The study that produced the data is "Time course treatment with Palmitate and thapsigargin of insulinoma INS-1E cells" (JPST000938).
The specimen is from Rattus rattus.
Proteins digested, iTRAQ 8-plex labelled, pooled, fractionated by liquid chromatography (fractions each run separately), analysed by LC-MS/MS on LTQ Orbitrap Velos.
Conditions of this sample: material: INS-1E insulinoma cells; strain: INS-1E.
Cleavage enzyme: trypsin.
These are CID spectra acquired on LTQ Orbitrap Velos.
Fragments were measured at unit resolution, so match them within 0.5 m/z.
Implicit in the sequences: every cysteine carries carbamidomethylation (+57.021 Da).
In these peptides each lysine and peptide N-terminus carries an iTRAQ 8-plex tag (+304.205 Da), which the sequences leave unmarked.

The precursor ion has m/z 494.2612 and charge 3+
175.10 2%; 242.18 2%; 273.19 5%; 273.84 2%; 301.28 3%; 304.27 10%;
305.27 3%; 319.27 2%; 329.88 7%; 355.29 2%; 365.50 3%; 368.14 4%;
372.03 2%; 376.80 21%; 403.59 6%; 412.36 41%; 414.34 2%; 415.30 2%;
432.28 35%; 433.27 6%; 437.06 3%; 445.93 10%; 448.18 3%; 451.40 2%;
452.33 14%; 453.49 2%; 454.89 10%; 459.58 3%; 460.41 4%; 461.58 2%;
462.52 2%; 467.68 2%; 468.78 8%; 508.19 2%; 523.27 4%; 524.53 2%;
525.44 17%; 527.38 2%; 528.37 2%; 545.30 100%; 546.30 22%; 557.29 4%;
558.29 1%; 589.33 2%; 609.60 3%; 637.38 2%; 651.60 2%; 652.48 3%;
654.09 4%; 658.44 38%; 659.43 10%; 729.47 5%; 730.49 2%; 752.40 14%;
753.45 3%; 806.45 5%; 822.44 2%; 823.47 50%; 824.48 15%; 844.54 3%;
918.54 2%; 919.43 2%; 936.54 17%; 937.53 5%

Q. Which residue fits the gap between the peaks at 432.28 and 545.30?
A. The gap amounts to 113.02; the matching residue is leucine or isoleucine (L/I) at residue mass 113.08.

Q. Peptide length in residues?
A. The peptide has 10 residues.

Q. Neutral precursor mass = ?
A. 1479.762 Da, which is the difference m/z − 1.00728 multiplied by 3.

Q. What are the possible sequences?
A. M(ox)ANDAILQER (confidence 99%)

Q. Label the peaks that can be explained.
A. y(4) 545.30, b(5) 823.47, b(5)^2+ 412.36, y(5) 658.44, y(3) 432.28, y(4) isotope 546.30, b(4)^2+ 376.80, b(6) 936.54, b(7)^2+ 525.44, b(5) isotope 824.48, b(4) 752.40, b(1) 452.33, y(2) 304.27, y(5) isotope 659.43, b(6)^2+ 468.78, y(5)^2+ 329.88, y(3) isotope 433.27, y(4)^2+ 273.19, b(6) isotope 937.53, y(6) 729.47, b(5)-NH3 806.45, b(2) 523.27, b(4) isotope 753.45, y(7) 844.54, y(6)^2+ 365.50, b(8)^2+ 589.33, y(4)-NH3 528.37, b(1) isotope 453.49, b(3) 637.38, y(6) isotope 730.49

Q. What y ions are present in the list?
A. y2, y3, y4, y5, y6 and y7.